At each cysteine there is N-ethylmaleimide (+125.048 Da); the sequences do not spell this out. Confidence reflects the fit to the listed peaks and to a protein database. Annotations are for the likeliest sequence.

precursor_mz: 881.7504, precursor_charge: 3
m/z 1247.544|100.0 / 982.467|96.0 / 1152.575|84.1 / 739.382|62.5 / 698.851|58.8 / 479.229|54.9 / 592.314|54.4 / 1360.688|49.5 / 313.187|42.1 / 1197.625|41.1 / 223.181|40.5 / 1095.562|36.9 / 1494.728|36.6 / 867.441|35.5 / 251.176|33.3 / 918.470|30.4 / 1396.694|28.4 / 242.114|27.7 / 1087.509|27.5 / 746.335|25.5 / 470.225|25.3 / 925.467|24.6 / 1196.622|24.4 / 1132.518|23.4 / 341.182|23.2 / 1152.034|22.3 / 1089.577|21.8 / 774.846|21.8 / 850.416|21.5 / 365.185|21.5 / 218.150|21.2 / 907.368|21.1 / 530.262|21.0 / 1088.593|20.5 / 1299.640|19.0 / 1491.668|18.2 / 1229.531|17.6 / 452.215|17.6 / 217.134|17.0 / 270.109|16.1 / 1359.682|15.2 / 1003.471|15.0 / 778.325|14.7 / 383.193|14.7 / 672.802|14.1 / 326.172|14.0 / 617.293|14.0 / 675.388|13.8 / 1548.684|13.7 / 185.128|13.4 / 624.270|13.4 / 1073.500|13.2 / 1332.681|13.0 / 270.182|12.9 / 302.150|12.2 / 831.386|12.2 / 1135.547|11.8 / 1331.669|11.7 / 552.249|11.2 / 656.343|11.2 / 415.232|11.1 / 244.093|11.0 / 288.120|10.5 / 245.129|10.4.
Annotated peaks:
  218.150 y2 +AK
  365.185 y3 +M[+15.9949]
  479.229 y4 +N
  592.314 y5 +L
  739.382 y6 +F
  867.441 y7 +Q
  982.467 y8 +D
  1095.562 y9 +L
  1152.575 y10 +G
  1299.640 y11 +F
  1396.694 y12 +P
  698.851 y12²⁺
  1087.509 y18²⁺
  1152.034 y19²⁺ +E
  242.114 b3 +SGP
  341.182 b4 +V
  470.225 b5 +E
  617.293 b6 +F
  746.335 b7 +E
  1003.471 b9 +KE
  1132.518 b10 +E
  1247.544 b11 +D
  624.270 b11²⁺
  672.802 b12²⁺ +P
  1491.668 b13 +F
  1548.684 b14 +G
  774.846 b14²⁺
  831.386 b15²⁺ +L
  415.232 y4-CH4SO
  675.388 y6-CH4SO
  850.416 y7-NH3
  918.470 y8-CH4SO
  1135.547 y10-NH3
  452.215 b5-H2O
  1229.531 b11-H2O
  313.187 a4
  217.134 PF-CO internal
  244.093 DQ internal
  245.129 PF internal
  302.150 PFG internal
  326.172 PVE internal
  383.193 GPVE internal
  530.262 PFGLD internal
Candidates, best first:
1. SGPVEFEKEEDPFGLDQFLNM[+15.9949]AK [almost certain]
PTMs: oxidation on M21 | Calculated mass: 2642.2210 Da | Cleavages seen: 18 of 22 | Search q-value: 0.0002 | Source protein: Puff-specific protein Bx42 (Bx42, P39736) | Location: 500-522 | Taxon: Drosophila melanogaster

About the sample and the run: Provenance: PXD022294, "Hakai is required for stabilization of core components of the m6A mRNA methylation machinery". Source species: Drosophila melanogaster. Sample conditions: strain: S2R+; material: cells; silac mix: Hakai knockdown (heavy) vs lacZ control knockdown (light), forward. The digesting enzyme was trypsin. MS2 spectra: HCD, acquired on Q Exactive Plus.